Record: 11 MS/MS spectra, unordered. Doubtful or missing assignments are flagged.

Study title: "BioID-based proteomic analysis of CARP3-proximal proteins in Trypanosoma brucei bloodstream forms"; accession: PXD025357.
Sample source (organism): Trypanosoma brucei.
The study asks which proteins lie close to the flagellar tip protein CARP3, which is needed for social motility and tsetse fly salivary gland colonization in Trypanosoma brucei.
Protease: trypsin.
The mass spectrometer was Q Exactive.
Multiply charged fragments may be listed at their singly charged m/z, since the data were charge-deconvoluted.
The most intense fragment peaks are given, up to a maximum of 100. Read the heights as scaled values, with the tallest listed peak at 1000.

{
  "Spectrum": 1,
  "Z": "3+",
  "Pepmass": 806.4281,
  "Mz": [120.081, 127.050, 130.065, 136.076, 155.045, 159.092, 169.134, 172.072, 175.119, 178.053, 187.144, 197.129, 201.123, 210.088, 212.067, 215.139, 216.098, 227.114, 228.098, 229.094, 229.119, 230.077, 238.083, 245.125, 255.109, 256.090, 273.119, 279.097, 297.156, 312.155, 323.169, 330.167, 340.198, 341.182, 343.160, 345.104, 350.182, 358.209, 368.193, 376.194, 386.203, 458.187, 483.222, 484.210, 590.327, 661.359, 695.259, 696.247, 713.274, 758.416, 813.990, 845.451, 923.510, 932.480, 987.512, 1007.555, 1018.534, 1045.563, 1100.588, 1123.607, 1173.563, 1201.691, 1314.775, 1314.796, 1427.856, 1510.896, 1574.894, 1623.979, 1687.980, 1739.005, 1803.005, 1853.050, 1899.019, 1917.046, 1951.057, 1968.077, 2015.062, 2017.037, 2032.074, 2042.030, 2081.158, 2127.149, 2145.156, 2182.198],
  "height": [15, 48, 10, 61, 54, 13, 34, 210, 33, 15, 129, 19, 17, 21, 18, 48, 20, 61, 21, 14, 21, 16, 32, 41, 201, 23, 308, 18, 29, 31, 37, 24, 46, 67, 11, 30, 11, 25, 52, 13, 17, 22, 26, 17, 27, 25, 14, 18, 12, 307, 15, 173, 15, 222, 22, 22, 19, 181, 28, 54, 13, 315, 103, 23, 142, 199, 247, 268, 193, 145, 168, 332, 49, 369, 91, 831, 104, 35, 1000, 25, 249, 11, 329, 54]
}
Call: NGTIQVLPLC(+57.02)DPNPRGVSGVAPR (tentative, 60%)
Interpreted peaks: 2032.074 [y(19)], 2145.156 [y(20)], 273.119 [b(3)], 172.072 [b(2)], 255.109 [b(3)-H2O], 2015.062 [y(19)-NH3], 155.045 [b(2)-NH3], 1123.607 [y(21)^2+], 368.193 [b(4)-H2O], 245.125 [a(3)], 175.119 [y(1)], 358.209 [a(4)], 256.090 [b(3)-NH3], 386.203 [b(4)], 2127.149 [y(20)-H2O]

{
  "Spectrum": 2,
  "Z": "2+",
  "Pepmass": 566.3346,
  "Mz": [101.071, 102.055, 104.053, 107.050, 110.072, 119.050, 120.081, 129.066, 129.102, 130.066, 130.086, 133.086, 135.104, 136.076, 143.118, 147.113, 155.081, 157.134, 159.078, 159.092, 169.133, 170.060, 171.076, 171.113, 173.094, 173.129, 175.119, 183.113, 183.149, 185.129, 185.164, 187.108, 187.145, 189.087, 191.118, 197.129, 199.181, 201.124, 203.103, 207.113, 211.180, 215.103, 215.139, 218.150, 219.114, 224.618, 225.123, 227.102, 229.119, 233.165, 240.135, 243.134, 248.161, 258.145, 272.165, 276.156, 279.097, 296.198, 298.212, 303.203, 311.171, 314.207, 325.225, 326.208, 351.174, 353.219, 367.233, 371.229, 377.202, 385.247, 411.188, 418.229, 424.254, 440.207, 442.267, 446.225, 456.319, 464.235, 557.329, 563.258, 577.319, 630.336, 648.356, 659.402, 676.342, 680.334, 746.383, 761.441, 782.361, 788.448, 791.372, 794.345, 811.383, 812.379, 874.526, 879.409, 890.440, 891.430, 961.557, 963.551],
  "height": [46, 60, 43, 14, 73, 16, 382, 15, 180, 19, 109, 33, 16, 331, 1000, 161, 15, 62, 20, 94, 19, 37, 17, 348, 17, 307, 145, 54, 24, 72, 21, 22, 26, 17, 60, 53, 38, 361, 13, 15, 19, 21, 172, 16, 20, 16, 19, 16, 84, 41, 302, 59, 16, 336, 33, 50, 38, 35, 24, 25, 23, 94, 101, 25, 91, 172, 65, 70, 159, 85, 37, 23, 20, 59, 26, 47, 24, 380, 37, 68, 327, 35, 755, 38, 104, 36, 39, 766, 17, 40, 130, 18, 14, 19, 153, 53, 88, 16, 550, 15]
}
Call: GISLLAISTEK (firm, 99%)
Mods: none | Bonds covered: 9 of 10 | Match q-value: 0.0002 | Species: Trypanosoma brucei
Interpreted peaks: 143.118 [a(2)], 761.441 [y(7)], 648.356 [y(6)], 961.557 [y(9)], 464.235 [y(4)], 201.124 [int(IS)], 171.113 [b(2)], 258.145 [b(3)], 577.319 [y(5)], 173.129 [int(IS-CO)], 240.135 [b(3)-H2O], 129.102 [y(1)-H2O], 353.219 [b(4)-H2O], 147.113 [y(1)], 377.202 [y(3)], 874.526 [y(8)], 130.086 [y(1)-NH3], 314.207 [int(ISL)], 385.247 [int(SLLA)], 185.129 [int(LA)], 371.229 [b(4)], 157.134 [int(LA-CO)], 102.055 [immonium E], 183.113 [int(IS-H2O)], 276.156 [y(2)], 446.225 [y(4)-H2O], 557.329 [precursor-H2O^2+], 296.198 [int(ISL-H2O)], 298.212 [int(LLA)], 189.087 [int(ST)], 171.076 [int(ST-H2O)]

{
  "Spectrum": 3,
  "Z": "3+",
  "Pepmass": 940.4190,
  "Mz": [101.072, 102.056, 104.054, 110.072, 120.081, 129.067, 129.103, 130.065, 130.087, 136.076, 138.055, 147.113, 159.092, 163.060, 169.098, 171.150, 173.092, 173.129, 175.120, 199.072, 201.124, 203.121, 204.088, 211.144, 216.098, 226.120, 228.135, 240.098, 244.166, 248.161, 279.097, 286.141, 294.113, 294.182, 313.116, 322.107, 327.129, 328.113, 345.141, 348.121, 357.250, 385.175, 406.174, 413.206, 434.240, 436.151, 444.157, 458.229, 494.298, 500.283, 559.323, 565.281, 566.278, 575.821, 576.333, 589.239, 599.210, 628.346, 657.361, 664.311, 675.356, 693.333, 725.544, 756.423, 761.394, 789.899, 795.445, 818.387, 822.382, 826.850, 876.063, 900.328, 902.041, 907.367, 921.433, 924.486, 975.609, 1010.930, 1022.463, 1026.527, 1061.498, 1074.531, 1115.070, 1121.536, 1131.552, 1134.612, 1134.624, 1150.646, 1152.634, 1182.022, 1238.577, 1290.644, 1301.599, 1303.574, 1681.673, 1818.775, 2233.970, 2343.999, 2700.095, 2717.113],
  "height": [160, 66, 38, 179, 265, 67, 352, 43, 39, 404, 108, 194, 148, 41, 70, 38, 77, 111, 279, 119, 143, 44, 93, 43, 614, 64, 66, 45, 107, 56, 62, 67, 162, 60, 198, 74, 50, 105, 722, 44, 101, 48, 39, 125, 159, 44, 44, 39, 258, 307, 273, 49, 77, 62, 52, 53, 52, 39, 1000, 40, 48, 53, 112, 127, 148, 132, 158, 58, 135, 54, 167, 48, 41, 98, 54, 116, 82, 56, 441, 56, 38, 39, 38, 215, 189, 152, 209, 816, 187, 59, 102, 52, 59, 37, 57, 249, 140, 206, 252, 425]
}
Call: TNEIQNVAMHDGEMQVAEEQMWTK (firm, 99%)
Mods: none | Bonds covered: 13 of 23 | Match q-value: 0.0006 | Species: Trypanosoma brucei
Interpreted peaks: 345.141 [b(3)], 216.098 [b(2)], 1022.463 [y(8)], 129.103 [y(1)-H2O], 1818.775 [y(15)], 1121.536 [y(9)], 147.113 [y(1)], 110.072 [immonium H], 101.072 [immonium Q], 434.240 [y(3)], 159.092 [immonium W], 2233.970 [y(19)], 822.382 [y(6)], 199.072 [b(2)-NH3], 328.113 [b(3)-NH3], 102.056 [immonium E], 1010.930 [y(17)^2+], 248.161 [y(2)], 327.129 [b(3)-H2O], 565.281 [y(4)], 130.087 [y(1)-NH3], 458.229 [b(4)], 104.054 [immonium M]

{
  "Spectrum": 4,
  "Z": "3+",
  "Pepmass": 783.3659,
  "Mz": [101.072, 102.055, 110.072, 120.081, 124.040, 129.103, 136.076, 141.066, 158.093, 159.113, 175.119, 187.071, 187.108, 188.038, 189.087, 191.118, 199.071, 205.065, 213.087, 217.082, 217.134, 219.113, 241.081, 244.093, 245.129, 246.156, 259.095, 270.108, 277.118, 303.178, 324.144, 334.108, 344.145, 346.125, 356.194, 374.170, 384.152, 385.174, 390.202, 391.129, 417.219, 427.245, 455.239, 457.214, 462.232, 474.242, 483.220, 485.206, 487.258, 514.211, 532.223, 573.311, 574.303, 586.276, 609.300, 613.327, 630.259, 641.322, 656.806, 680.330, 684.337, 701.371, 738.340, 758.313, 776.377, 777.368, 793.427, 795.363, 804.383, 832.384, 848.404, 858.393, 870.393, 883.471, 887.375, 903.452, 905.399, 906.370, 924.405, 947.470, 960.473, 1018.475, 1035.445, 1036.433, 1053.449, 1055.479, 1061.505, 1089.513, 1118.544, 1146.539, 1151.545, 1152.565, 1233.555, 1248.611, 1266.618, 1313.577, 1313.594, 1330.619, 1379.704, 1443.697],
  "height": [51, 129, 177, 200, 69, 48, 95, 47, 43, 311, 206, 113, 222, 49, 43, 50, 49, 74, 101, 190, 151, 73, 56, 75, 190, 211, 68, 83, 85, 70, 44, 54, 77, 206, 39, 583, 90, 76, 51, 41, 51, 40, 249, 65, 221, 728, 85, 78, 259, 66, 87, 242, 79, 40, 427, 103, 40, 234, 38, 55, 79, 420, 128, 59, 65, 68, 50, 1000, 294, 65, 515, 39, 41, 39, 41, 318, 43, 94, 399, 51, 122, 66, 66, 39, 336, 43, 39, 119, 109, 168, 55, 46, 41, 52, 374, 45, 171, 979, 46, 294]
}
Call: SVSEEPFELPDGNVM(+15.99)QVGNQR (firm, 99%)
Mods: oxidation on M15 | Bonds covered: 15 of 20 | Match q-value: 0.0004
Interpreted peaks: 1330.619 [y(12)], 474.242 [y(4)], 374.170 [int(EPF)], 848.404 [y(7)], 701.371 [y(6)], 1266.618 [y(12)-CH4SO], 159.113 [a(2)], 1443.697 [y(13)], 487.258 [int(PFEL)], 573.311 [y(5)], 187.108 [b(2)], 346.125 [int(SEE)], 175.119 [y(1)], 120.081 [immonium F], 1313.594 [y(12)-NH3], 102.055 [immonium E], 1118.544 [y(10)], 384.152 [int(PDGN)], 532.223 [b(5)], 483.220 [int(PDGNV)], 270.108 [int(PDG)], 684.337 [y(6)-NH3], 385.174 [b(4)-H2O], 303.178 [y(2)], 777.368 [precursor-H2O^3+], 514.211 [b(5)-H2O], 1018.475 [b(9)], 457.214 [y(4)-NH3], 390.202 [int(FEL)], 947.470 [y(8)], 417.219 [y(3)], 101.072 [immonium Q], 1379.704 [y(13)-CH4SO], 158.093 [y(1)-NH3], 905.399 [b(8)], 1233.555 [y(11)], 887.375 [b(8)-H2O], 630.259 [int(PDGNVM(+15.99))], 1061.505 [y(9)], 883.471 [y(8)-CH4SO], 656.806 [y(12)-H2O^2+]

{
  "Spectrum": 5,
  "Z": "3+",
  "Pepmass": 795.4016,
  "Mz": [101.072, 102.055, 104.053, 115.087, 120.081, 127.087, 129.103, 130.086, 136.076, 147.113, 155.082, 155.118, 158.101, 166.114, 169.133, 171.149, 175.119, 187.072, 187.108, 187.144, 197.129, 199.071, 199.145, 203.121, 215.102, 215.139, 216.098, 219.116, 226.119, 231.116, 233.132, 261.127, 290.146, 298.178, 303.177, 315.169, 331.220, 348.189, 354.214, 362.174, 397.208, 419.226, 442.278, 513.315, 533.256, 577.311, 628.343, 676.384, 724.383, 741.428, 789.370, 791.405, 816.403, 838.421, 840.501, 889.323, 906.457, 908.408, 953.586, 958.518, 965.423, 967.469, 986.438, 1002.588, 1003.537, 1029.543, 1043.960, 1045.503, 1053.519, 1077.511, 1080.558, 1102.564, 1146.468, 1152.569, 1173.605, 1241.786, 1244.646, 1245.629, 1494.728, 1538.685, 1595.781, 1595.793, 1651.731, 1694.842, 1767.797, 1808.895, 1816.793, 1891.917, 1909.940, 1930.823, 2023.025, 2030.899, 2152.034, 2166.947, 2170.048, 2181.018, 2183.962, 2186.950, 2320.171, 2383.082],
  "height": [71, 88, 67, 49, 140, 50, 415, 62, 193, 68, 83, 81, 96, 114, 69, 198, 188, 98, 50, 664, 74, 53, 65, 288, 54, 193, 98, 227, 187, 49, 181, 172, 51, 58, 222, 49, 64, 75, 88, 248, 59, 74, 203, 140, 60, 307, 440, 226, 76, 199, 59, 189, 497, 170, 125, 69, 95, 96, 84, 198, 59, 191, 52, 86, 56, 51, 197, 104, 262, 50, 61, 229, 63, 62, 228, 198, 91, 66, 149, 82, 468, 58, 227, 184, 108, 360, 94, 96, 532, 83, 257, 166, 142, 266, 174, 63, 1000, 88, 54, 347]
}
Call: TLM(+15.99)LTNVTSYAAGTKPWNAGSGK (firm, 99%)
Mods: oxidation on M3 | Bonds covered: 14 of 22 | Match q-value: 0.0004 | Species: Trypanosoma brucei
Interpreted peaks: 187.144 [a(2)], 1909.940 [y(19)], 816.403 [y(8)], 1595.781 [y(16)], 129.103 [y(1)-H2O], 1808.895 [y(18)], 2023.025 [y(20)], 362.174 [b(3)], 1102.564 [y(11)], 1173.605 [y(12)], 215.139 [b(2)], 136.076 [immonium Y], 1694.842 [y(17)], 2170.048 [y(21)], 1494.728 [y(15)], 2152.034 [y(21)-H2O], 216.098 [int(AGS)], 1891.917 [y(19)-H2O], 1244.646 [y(13)], 348.189 [y(4)], 419.226 [y(5)], 197.129 [b(2)-H2O], 147.113 [y(1)], 104.053 [immonium M], 130.086 [y(1)-NH3], 298.178 [b(3)-CH4SO], 187.108 [y(2)-NH3], 315.169 [int(TNV)]

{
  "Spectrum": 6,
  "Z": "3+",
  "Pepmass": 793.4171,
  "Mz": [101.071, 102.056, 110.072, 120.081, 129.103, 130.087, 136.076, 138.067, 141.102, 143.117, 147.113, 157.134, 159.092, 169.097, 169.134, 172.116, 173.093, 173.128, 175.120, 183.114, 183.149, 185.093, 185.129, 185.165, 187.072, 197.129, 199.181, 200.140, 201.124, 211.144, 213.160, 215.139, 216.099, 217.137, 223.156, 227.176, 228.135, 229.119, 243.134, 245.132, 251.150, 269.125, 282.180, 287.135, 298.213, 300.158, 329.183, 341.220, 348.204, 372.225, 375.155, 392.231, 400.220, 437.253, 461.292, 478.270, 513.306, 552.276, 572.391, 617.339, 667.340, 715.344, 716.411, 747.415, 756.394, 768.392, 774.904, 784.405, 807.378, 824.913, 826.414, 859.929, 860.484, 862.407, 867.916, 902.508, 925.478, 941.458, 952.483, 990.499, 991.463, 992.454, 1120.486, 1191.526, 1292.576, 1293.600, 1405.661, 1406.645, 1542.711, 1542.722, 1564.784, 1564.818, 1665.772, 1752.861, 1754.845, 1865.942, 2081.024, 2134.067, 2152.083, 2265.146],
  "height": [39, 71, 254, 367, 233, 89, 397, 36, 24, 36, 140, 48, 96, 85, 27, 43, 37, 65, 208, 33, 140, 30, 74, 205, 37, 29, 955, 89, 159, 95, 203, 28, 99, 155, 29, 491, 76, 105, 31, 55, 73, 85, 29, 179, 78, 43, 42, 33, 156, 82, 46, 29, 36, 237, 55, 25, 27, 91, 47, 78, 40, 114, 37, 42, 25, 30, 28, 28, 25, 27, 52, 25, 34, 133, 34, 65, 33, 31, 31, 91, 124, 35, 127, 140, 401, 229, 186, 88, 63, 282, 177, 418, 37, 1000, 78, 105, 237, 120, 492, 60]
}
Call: LLATNIPLHITAEEFYDYVR (firm, 99%)
Mods: none | Bonds covered: 17 of 19 | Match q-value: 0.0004 | Species: Trypanosoma brucei
Interpreted peaks: 1752.861 [y(14)], 199.181 [a(2)], 2152.083 [y(18)], 227.176 [b(2)], 1292.576 [y(10)], 136.076 [immonium Y], 120.081 [immonium F], 1542.722 [y(12)], 110.072 [immonium H], 2081.024 [y(17)], 437.253 [y(3)], 175.120 [y(1)], 1405.661 [y(11)], 287.135 [int(ATN)], 348.204 [int(PLH)], 183.149 [int(IP-CO)], 1191.526 [y(9)], 862.407 [y(6)], 1120.486 [y(8)], 991.463 [y(7)], 2134.067 [y(18)-H2O], 715.344 [y(5)], 1865.942 [y(15)], 216.099 [int(TN)], 211.144 [int(IP)], 990.499 [y(16)^2+], 552.276 [y(4)], 200.140 [int(NI-CO)], 269.125 [int(ATN-H2O)], 298.213 [b(3)], 228.135 [int(NI)], 185.129 [int(LA)], 251.150 [int(LH)], 102.056 [immonium E], 2265.146 [y(19)], 157.134 [int(LA-CO)], 329.183 [int(TNI)], 173.093 [int(AT)], 400.220 [int(LATN)], 867.916 [y(14)-H2O^2+], 223.156 [int(LH-CO)], 197.129 [int(IT-H2O)], 215.139 [int(IT)], 513.306 [b(5)]

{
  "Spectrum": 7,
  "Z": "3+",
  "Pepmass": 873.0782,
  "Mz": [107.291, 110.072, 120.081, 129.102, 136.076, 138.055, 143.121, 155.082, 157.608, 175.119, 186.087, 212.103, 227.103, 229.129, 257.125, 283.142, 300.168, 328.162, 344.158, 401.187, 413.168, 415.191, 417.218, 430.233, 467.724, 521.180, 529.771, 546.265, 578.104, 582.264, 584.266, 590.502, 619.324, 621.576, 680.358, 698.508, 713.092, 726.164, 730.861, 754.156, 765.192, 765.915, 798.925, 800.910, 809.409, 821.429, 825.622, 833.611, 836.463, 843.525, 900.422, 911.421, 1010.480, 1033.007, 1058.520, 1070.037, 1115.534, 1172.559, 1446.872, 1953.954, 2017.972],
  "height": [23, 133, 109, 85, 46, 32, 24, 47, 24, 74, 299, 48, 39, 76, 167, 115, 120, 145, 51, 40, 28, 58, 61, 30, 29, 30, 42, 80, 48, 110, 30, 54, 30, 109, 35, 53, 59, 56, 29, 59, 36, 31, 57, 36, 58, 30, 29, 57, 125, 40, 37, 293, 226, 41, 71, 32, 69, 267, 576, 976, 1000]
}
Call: GGAAASGQPGVM(+15.99)SASSLGGPASEKEGQGR (good, 90%)
Mods: oxidation on M12 | Bonds covered: 12 of 28 | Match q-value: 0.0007 | Species: Trypanosoma brucei
Interpreted peaks: 2017.972 [y(21)], 1953.954 [y(21)-CH4SO], 186.087 [b(3)], 1172.559 [y(12)], 257.125 [b(4)], 328.162 [b(5)], 300.168 [a(5)], 283.142 [int(GQP)], 582.264 [b(8)-H2O], 546.265 [y(5)], 229.129 [a(4)], 175.119 [y(1)], 1058.520 [y(10)], 1115.534 [y(11)], 417.218 [y(4)], 809.409 [y(17)^2+], 415.191 [b(6)], 344.158 [int(ASGQ)], 212.103 [int(GGP)], 529.771 [y(10)^2+], 401.187 [int(PGVM(+15.99))]

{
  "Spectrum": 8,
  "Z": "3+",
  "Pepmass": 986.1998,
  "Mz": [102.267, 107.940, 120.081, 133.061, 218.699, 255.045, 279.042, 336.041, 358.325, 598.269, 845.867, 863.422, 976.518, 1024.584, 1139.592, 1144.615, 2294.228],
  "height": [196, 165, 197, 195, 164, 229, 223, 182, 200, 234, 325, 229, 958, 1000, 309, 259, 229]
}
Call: DIALQHNAIPAFVNLISDPDQPLSIVR (tentative, 60%)
Interpreted peaks: 1024.584 [y(9)], 976.518 [b(9)], 1139.592 [y(10)], 1144.615 [b(11)], 863.422 [b(8)], 120.081 [immonium F]

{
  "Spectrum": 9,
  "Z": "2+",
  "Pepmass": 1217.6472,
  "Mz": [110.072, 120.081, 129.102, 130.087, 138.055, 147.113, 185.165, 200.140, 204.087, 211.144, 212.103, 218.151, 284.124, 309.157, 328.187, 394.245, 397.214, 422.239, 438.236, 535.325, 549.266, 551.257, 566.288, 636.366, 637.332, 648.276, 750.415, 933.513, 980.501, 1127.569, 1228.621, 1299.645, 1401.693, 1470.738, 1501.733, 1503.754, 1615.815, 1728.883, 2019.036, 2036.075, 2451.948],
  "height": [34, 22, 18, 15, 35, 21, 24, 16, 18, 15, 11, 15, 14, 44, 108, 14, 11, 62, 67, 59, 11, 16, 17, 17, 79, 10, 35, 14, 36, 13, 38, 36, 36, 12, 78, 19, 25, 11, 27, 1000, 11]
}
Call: LVDAPPNLLTTATFTEIAQGYAK (firm, 98%)
Mods: none | Bonds covered: 13 of 22 | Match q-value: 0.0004 | Species: Trypanosoma brucei
Interpreted peaks: 2036.075 [y(19)], 328.187 [b(3)], 637.332 [y(6)], 1501.733 [y(14)], 438.236 [y(4)], 422.239 [int(PPNL)], 535.325 [int(PPNLL)], 309.157 [int(PPN)], 1228.621 [y(11)], 1299.645 [y(12)], 980.501 [y(9)], 750.415 [y(7)], 2019.036 [y(19)-NH3], 185.165 [a(2)], 120.081 [immonium F], 147.113 [y(1)], 129.102 [y(1)-H2O], 566.288 [y(5)], 200.140 [y(2)-H2O], 218.151 [y(2)], 130.087 [y(1)-NH3], 284.124 [int(DAP)], 1127.569 [y(10)], 549.266 [y(5)-NH3], 212.103 [int(PN)]

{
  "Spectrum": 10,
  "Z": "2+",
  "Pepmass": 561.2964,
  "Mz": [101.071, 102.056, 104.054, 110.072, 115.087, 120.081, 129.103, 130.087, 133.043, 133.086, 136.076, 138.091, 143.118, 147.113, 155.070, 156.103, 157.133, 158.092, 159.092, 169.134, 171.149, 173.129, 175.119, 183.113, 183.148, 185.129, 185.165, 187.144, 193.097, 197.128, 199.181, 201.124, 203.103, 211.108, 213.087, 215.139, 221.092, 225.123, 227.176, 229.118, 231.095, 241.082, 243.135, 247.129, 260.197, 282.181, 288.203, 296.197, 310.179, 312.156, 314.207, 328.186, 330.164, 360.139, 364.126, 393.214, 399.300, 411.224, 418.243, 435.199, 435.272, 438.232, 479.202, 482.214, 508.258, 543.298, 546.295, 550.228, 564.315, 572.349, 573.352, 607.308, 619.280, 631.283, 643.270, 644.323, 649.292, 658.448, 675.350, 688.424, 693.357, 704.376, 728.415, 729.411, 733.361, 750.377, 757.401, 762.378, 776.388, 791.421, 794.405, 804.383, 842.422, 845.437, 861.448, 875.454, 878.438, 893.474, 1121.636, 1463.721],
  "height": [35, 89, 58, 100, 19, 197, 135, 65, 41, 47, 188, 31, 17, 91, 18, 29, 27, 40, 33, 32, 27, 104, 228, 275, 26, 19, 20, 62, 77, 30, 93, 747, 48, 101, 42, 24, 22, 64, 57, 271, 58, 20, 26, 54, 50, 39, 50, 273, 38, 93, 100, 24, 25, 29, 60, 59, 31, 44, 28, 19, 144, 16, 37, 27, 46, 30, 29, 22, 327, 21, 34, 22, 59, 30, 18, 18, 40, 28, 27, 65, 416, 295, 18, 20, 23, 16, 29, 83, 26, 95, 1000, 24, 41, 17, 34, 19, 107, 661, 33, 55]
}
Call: EVVTEEFLR (firm, 99%)
Mods: none | Bonds covered: 7 of 8 | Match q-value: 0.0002 | Species: Trypanosoma brucei
Interpreted peaks: 794.405 [y(6)], 201.124 [a(2)], 893.474 [y(7)], 693.357 [y(5)], 564.315 [y(4)], 229.118 [b(2)], 175.119 [y(1)], 120.081 [immonium F], 435.272 [y(3)], 211.108 [b(2)-H2O], 312.156 [int(VTE-H2O)], 102.056 [a(1)], 288.203 [y(2)], 411.224 [b(4)-H2O], 158.092 [y(1)-NH3], 310.179 [b(3)-H2O], 360.139 [int(TEE)], 418.243 [y(3)-NH3], 675.350 [y(5)-H2O], 776.388 [y(6)-H2O], 330.164 [int(VTE)], 328.186 [b(3)], 875.454 [y(7)-H2O], 438.232 [y(7)-H2O^2+]

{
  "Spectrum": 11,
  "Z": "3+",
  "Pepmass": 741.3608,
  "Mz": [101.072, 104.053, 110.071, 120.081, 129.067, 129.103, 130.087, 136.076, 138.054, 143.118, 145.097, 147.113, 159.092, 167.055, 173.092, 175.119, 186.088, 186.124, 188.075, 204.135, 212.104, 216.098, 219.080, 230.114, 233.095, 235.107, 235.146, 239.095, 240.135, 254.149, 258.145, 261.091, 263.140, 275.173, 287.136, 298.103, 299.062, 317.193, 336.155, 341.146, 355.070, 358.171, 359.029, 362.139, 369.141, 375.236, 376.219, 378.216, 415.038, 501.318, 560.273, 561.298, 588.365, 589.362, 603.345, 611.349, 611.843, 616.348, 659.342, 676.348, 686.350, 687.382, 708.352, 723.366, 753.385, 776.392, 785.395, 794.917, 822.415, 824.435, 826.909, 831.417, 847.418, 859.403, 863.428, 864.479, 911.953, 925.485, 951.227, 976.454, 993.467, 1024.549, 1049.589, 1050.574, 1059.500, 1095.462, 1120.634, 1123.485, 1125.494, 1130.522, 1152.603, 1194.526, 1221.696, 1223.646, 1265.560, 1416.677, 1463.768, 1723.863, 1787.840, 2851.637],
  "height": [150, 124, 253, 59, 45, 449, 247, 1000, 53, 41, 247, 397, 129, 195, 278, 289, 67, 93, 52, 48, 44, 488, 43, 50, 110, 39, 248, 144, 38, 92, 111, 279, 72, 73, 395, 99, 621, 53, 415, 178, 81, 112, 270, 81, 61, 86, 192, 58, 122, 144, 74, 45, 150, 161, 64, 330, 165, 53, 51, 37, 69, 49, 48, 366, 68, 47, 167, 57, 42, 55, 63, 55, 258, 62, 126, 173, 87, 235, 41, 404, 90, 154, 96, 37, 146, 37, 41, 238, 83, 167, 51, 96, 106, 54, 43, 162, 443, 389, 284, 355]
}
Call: TAYVAM(+15.99)AQM(+15.99)AQVTHADALAAR (firm, 99%)
Mods: oxidation on M6 and oxidation on M9 | Bonds covered: 14 of 20 | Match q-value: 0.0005 | Species: Trypanosoma brucei
Interpreted peaks: 136.076 [immonium Y], 336.155 [b(3)], 1723.863 [y(17)-CH4SO], 175.119 [y(1)], 1787.840 [y(17)], 173.092 [b(2)], 110.071 [immonium H], 145.097 [a(2)], 925.485 [y(9)], 785.395 [y(15)^2+], 1024.549 [y(10)], 101.072 [immonium Q], 501.318 [y(5)], 104.053 [immonium M], 824.435 [y(8)], 1223.646 [y(12)], 317.193 [y(3)], 616.348 [y(6)], 1152.603 [y(11)], 687.382 [y(7)], 776.392 [y(15)-H2O^2+]